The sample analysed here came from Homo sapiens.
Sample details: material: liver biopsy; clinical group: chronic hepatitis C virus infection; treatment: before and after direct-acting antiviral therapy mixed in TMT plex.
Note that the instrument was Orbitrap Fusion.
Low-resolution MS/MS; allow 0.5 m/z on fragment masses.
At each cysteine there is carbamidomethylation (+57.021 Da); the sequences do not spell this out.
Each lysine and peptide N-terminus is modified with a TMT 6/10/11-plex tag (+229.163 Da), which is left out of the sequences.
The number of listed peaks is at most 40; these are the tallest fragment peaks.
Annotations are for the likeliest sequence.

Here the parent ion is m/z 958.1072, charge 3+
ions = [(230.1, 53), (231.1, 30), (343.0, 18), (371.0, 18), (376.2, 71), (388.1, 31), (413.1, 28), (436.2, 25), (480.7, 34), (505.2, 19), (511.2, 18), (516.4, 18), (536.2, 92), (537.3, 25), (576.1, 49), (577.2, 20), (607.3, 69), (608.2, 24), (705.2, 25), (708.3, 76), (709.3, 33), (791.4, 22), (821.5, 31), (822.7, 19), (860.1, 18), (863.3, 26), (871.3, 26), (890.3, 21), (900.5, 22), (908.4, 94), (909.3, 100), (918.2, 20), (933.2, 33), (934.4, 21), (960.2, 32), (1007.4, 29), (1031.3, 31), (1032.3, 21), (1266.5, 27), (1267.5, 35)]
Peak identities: 908.4 y6+, 536.2 y2+, 708.3 y4+, 376.2 y1+, 607.3 y3+, 576.1 b4-H3PO4+, 480.7 b7++, 709.3 y4+ iso1, 933.2 b17++, 960.2 b7+, 1031.3 b8+, 821.5 y5+, 1007.4 y7+, 413.1 b3-H3PO4+, 1266.5 y10+, 871.3 b6-H2O+, 537.3 y2+ iso1, 608.2 y3+ iso1, 791.4 b6-H3PO4+, 1032.3 b8+ iso1, 890.3 y6-H2O+, 577.2 b4-H3PO4+ iso1, 822.7 y5+ iso1, 511.2 b3+, 516.4 b8++
Candidate sequences:
#1 GGS[+79.9663]YSQAASSDSAQGSDVSLTACK (confidence 98%)
Modified residues: phosphorylation on S3
Theoretical neutral mass: 2871.2999 Da
Precursor mass error: -0.1 ppm
Neutral mass: 2871.300 Da
Order taken from the database: G1-S3, Y4-A7, S9-Q14, G15-D17